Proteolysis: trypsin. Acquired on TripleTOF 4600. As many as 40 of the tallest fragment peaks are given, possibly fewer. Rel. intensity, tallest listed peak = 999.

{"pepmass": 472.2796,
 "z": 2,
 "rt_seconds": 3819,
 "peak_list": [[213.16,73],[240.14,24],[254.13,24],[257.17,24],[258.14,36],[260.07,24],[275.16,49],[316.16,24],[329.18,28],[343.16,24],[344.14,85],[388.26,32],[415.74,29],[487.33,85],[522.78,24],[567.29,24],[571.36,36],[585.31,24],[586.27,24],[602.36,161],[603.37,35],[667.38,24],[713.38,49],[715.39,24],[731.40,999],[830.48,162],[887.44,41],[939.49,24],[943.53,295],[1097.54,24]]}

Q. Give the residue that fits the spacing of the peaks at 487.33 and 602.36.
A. The separation is 115.03, consistent with aspartate (D) at residue mass 115.03.

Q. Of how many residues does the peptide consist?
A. 8 residues long.

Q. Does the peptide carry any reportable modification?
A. None.

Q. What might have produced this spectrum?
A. LVEDVLQK
Confidence: 99%

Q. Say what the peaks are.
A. b2 at 213.16 | y2-NH3 at 258.14 | y3 at 388.26 | y7²⁺ at 415.74 | y4 at 487.33 | y5 at 602.36 | y6-H2O at 713.38 | y6 at 731.40 | y7 at 830.48

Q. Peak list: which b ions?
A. b2.

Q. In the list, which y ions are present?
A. y3, y4, y5, y6 and y7.

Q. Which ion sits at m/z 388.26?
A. m/z 388.26 represents y3, namely the last 3 residues (LQK), charge 1+.

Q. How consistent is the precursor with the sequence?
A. +6.4 ppm, based on a calculated m/z of 472.2766.